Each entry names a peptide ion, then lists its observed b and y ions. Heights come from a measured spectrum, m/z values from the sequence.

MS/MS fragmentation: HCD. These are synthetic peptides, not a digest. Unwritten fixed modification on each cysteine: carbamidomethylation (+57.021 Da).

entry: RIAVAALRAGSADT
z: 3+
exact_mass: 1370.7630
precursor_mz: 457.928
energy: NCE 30
mz: [120.066, 235.092, 341.230, 426.282, 440.298, 461.801, 490.312, 511.335, 533.828, 569.346, 582.372, 626.860, 695.456]
intensity: [300, 60, 40, 70, 60, 10, 50, 70, 210, 440, 60, 999, 10]
annotation: ["y1+", "y2+", "b3+", "b8++", "b4+", "b9++", "b10++", "b5+", "b11++", "b12++", "b6+", "b13++", "b7+"]

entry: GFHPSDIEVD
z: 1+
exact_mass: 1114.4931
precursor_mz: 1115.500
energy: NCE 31
mz: [342.156, 439.209, 526.241, 754.352, 774.352, 883.394, 911.411, 982.463]
intensity: [999, 40, 80, 340, 539, 440, 150, 270]
annotation: ["b3+", "b4+", "b5+", "b7+", "y7+", "b8+", "y8+", "b9+"]

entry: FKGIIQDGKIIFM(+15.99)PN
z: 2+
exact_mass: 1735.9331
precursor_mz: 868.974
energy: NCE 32
mz: [133.061, 230.114, 276.171, 333.192, 377.149, 446.276, 550.827, 559.360, 680.903, 687.419, 754.421, 802.446, 859.467, 935.502, 987.562, 1050.529, 1100.646, 1178.587, 1213.730, 1291.672, 1360.799, 1461.777, 1507.834]
intensity: [60, 999, 210, 80, 100, 110, 20, 90, 20, 40, 30, 110, 20, 40, 70, 20, 60, 30, 90, 40, 60, 30, 60]
annotation: ["y1+", "y2+", "b2+", "b3+", "y3+", "b4+", "b10++", "b5+", "b12++", "b6+", "b13++", "b7+", "b8+", "y8+", "b9+", "y9+", "b10+", "y10+", "b11+", "y11+", "b12+", "y13+", "b13+"]

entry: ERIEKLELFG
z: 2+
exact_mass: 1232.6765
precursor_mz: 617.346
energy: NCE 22
mz: [223.108, 286.151, 336.192, 385.232, 399.235, 449.753, 465.234, 506.295, 528.278, 552.824, 578.318, 579.830, 656.373, 706.413, 769.457, 898.499, 948.540, 1011.583]
intensity: [160, 30, 90, 10, 20, 90, 30, 709, 130, 270, 20, 999, 50, 20, 80, 120, 10, 80]
annotation: ["y2+", "b2+", "y3+", "b6++", "b3+", "b7++", "y4+", "b8++", "b4+", "y9++", "y5+", "b9++", "b5+", "y6+", "b6+", "b7+", "y8+", "b8+"]

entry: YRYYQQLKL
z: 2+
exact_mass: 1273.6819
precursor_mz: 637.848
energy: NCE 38
mz: [132.102, 260.197, 320.172, 323.653, 387.682, 483.235, 646.298, 774.357, 902.416, 1015.500]
intensity: [20, 350, 170, 40, 240, 130, 410, 729, 999, 280]
annotation: ["y1+", "y2+", "b2+", "b4++", "b5++", "b3+", "b4+", "b5+", "b6+", "b7+"]

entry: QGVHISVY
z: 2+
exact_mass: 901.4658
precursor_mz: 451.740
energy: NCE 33
mz: [182.081, 186.087, 268.153, 281.150, 285.156, 311.669, 422.215, 535.299, 622.331, 721.399]
intensity: [999, 20, 20, 120, 30, 50, 160, 80, 150, 40]
annotation: ["y1+", "b2+", "b5++", "y2+", "b3+", "b6++", "b4+", "b5+", "b6+", "b7+"]

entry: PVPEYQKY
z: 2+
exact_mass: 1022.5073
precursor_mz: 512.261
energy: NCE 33
mz: [182.081, 197.128, 310.176, 414.200, 438.235, 463.735, 601.298, 730.341, 827.393, 926.462]
intensity: [200, 509, 250, 509, 100, 30, 270, 110, 999, 30]
annotation: ["y1+", "b2+", "y2+", "y6++", "y3+", "y7++", "y4+", "y5+", "y6+", "y7+"]

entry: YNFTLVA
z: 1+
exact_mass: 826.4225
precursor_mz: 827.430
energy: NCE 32
mz: [189.123, 278.114, 425.182, 526.230, 639.314, 738.382]
intensity: [70, 999, 290, 190, 110, 40]
annotation: ["y2+", "b2+", "b3+", "b4+", "b5+", "b6+"]

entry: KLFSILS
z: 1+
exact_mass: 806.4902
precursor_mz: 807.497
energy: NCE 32
mz: [219.134, 242.186, 389.255, 476.287, 589.371, 702.455]
intensity: [110, 130, 380, 320, 999, 689]
annotation: ["y2+", "b2+", "b3+", "b4+", "b5+", "b6+"]

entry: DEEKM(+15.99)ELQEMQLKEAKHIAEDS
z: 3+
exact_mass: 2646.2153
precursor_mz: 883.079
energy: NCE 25
mz: [1073.511, 1114.040]
intensity: [999, 999]
annotation: ["y18++", "b18++"]

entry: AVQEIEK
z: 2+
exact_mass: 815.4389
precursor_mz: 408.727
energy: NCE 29
mz: [147.113, 171.113, 276.155, 299.171, 323.674, 373.208, 389.239, 518.282, 646.341, 745.409]
intensity: [390, 569, 290, 50, 20, 70, 300, 290, 999, 120]
annotation: ["y1+", "b2+", "y2+", "b3+", "y5++", "y6++", "y3+", "y4+", "y5+", "y6+"]